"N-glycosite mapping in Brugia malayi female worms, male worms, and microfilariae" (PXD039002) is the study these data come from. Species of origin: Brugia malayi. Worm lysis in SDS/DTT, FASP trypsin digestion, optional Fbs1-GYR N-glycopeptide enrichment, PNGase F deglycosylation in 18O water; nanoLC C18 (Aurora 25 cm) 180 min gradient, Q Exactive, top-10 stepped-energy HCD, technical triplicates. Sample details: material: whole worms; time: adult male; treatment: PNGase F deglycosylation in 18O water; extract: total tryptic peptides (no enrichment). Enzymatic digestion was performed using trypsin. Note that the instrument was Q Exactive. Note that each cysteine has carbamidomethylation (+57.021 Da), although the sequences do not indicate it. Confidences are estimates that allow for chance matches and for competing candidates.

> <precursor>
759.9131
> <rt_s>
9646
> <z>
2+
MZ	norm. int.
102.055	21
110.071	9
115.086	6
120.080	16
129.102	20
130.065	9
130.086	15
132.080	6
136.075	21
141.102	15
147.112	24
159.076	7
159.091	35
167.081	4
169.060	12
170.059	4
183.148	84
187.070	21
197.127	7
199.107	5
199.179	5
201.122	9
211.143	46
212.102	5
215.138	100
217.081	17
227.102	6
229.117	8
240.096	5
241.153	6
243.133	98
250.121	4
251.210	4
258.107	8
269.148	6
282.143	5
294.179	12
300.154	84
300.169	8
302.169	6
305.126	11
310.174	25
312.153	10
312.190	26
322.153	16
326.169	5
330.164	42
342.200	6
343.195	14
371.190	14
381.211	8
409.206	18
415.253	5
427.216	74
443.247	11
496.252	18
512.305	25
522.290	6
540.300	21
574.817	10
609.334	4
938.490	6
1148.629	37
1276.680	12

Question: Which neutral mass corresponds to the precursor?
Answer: Computed: 1517.812 Da. Method: (m/z − 1.00728) × 2.

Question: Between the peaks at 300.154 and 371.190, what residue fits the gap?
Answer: The observed gap, 71.036, agrees with the residue mass of alanine (A), 71.037.

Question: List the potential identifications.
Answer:
#1 IEGAPLTDLIWYK (99%)

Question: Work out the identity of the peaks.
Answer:
mz,ion
102.055,imm(E)
129.102,y1-18
130.086,y1-17
136.075,imm(Y)
147.112,y1
159.076,internal EG-28
159.091,imm(W)
169.060,internal EG-18
183.148,internal PL-28
187.070,internal EG
201.122,internal DL-28
211.143,internal PL
215.138,a2
217.081,internal TD
229.117,internal DL
240.096,internal EGA-18
243.133,b2
258.107,internal EGA
282.143,b3-18
294.179,internal PLT-18
300.154,b3
300.169,internal IW
310.174,y2
312.153,internal LTD-18
312.190,internal PLT
330.164,internal LTD
342.200,internal DLI
343.195,a4
371.190,b4
427.216,internal PLTD
443.247,internal LTDL
496.252,y3
540.300,internal PLTDL
574.817,y9(2+)
609.334,y4
938.490,y7
1148.629,y9
1276.680,y11

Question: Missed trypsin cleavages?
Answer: None.

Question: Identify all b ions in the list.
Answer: b2, b3 and b4.